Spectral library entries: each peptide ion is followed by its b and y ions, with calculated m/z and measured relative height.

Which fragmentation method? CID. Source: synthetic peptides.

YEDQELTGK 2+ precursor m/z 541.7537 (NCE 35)
MZ=204.134|INT=6 [y2]
MZ=293.113|INT=31 [b2]
MZ=305.182|INT=13 [y3]
MZ=408.140|INT=7 [b3]
MZ=418.266|INT=8 [y4]
MZ=665.241|INT=3 [b5]
MZ=675.367|INT=10 [y6]
MZ=778.325|INT=5 [b6]
MZ=790.394|INT=100 [y7]
MZ=879.373|INT=4 [b7]
MZ=919.437|INT=9 [y8]

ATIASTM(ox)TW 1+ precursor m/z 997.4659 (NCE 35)
MZ=306.145|INT=4 [y2]
MZ=357.213|INT=4 [b4]
MZ=444.245|INT=2 [b5]
MZ=453.180|INT=17 [y3]
MZ=545.293|INT=13 [b6]
MZ=554.228|INT=19 [y4]
MZ=641.260|INT=58 [y5]
MZ=692.328|INT=38 [b7]
MZ=712.297|INT=67 [y6]
MZ=793.376|INT=100 [b8]
MZ=825.381|INT=44 [y7]
MZ=926.429|INT=6 [y8]

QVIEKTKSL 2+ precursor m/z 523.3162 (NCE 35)
MZ=219.134|INT=33 [y2]
MZ=228.134|INT=17 [b2]
MZ=409.753|INT=33 [y7²⁺]
MZ=457.769|INT=33 [b8²⁺]
MZ=576.372|INT=33 [y5]
MZ=705.414|INT=50 [y6]
MZ=818.498|INT=100 [y7]

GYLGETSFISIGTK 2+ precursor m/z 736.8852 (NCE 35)
MZ=221.092|INT=5 [b2]
MZ=248.160|INT=3 [y2]
MZ=305.182|INT=22 [y3]
MZ=334.176|INT=14 [b3]
MZ=391.198|INT=6 [b4]
MZ=418.266|INT=15 [y4]
MZ=505.298|INT=69 [y5]
MZ=520.240|INT=16 [b5]
MZ=618.382|INT=42 [y6]
MZ=621.288|INT=20 [b6]
MZ=626.843|INT=83 [y12²⁺]
MZ=708.320|INT=16 [b7]
MZ=765.451|INT=37 [y7]
MZ=852.483|INT=62 [y8]
MZ=855.388|INT=12 [b8]
MZ=953.530|INT=91 [y9]
MZ=968.472|INT=35 [b9]
MZ=1055.504|INT=11 [b10]
MZ=1082.573|INT=22 [y10]
MZ=1139.594|INT=100 [y11]
MZ=1168.589|INT=14 [b11]
MZ=1225.610|INT=4 [b12]
MZ=1252.678|INT=10 [y12]
MZ=1326.658|INT=4 [b13]

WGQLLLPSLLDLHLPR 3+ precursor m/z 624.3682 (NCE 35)
MZ=244.108|INT=7 [b2]
MZ=261.661|INT=5 [y4²⁺]
MZ=272.172|INT=25 [y2]
MZ=318.203|INT=5 [y5²⁺]
MZ=372.167|INT=19 [b3]
MZ=375.716|INT=4 [y6²⁺]
MZ=385.256|INT=16 [y3]
MZ=432.259|INT=4 [y7²⁺]
MZ=485.251|INT=19 [b4]
MZ=488.801|INT=7 [y8²⁺]
MZ=522.315|INT=15 [y4]
MZ=532.317|INT=6 [y9²⁺]
MZ=580.843|INT=90 [y10²⁺]
MZ=598.335|INT=32 [b5]
MZ=635.399|INT=6 [y5]
MZ=637.385|INT=64 [y11²⁺]
MZ=693.927|INT=100 [y12²⁺]
MZ=711.419|INT=18 [b6]
MZ=743.924|INT=10 [b13²⁺]
MZ=750.426|INT=86 [y6]
MZ=800.466|INT=11 [b14²⁺]
MZ=808.472|INT=5 [b7]
MZ=814.498|INT=41 [y14²⁺]
MZ=843.009|INT=39 [y15²⁺]
MZ=848.993|INT=2 [b15²⁺]
MZ=863.510|INT=7 [y7]
MZ=976.594|INT=3 [y8]
MZ=1008.588|INT=1 [b9]
MZ=1063.626|INT=1 [y9]
MZ=1160.679|INT=3 [y10]
MZ=1236.699|INT=1 [b11]

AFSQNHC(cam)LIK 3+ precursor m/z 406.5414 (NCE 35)
MZ=219.113|INT=16 [b2]
MZ=392.710|INT=2 [y6²⁺]
MZ=456.740|INT=2 [y7²⁺]
MZ=500.256|INT=100 [y8²⁺]
MZ=573.790|INT=16 [y9²⁺]

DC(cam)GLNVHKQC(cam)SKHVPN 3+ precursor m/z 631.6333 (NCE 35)
MZ=230.114|INT=16 [y2]
MZ=276.065|INT=3 [b2]
MZ=329.182|INT=1 [y3]
MZ=333.086|INT=3 [b3]
MZ=526.751|INT=2 [b9²⁺]
MZ=549.280|INT=7 [y9²⁺]
MZ=560.213|INT=1 [b5]
MZ=606.766|INT=2 [b10²⁺]
MZ=617.809|INT=4 [y10²⁺]
MZ=659.282|INT=4 [b6]
MZ=667.343|INT=4 [y11²⁺]
MZ=681.368|INT=2 [y6]
MZ=714.330|INT=3 [b12²⁺]
MZ=724.365|INT=13 [y12²⁺]
MZ=780.907|INT=5 [y13²⁺]
MZ=782.859|INT=2 [b13²⁺]
MZ=796.341|INT=3 [b7]
MZ=809.418|INT=45 [y14²⁺]
MZ=832.393|INT=100 [b14²⁺]
MZ=841.398|INT=1 [y7]
MZ=924.436|INT=1 [b8]

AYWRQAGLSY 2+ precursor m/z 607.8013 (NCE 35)
MZ=182.081|INT=15 [y1]
MZ=235.108|INT=3 [b2]
MZ=269.113|INT=40 [y2]
MZ=353.177|INT=3 [b5²⁺]
MZ=382.197|INT=7 [y3]
MZ=397.711|INT=3 [y7²⁺]
MZ=421.187|INT=10 [b3]
MZ=439.219|INT=8 [y4]
MZ=473.748|INT=12 [b8²⁺]
MZ=490.751|INT=18 [y8²⁺]
MZ=510.256|INT=5 [y5]
MZ=517.264|INT=100 [b9²⁺]
MZ=572.283|INT=10 [y9²⁺]
MZ=577.288|INT=8 [b4]
MZ=638.314|INT=2 [y6]
MZ=705.347|INT=7 [b5]
MZ=776.384|INT=28 [b6]
MZ=794.416|INT=7 [y7]
MZ=833.405|INT=8 [b7]
MZ=946.489|INT=70 [b8]
MZ=980.495|INT=13 [y8]
MZ=1033.521|INT=18 [b9]

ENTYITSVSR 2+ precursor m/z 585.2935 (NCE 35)
MZ=175.119|INT=2 [y1]
MZ=244.093|INT=6 [b2]
MZ=262.151|INT=64 [y2]
MZ=345.140|INT=4 [b3]
MZ=361.219|INT=13 [y3]
MZ=448.251|INT=31 [y4]
MZ=463.751|INT=5 [y8²⁺]
MZ=508.204|INT=6 [b4]
MZ=520.772|INT=1 [y9²⁺]
MZ=549.299|INT=100 [y5]
MZ=621.288|INT=8 [b5]
MZ=662.383|INT=63 [y6]
MZ=722.336|INT=4 [b6]
MZ=809.368|INT=2 [b7]
MZ=825.446|INT=23 [y7]
MZ=908.436|INT=14 [b8]
MZ=926.494|INT=14 [y8]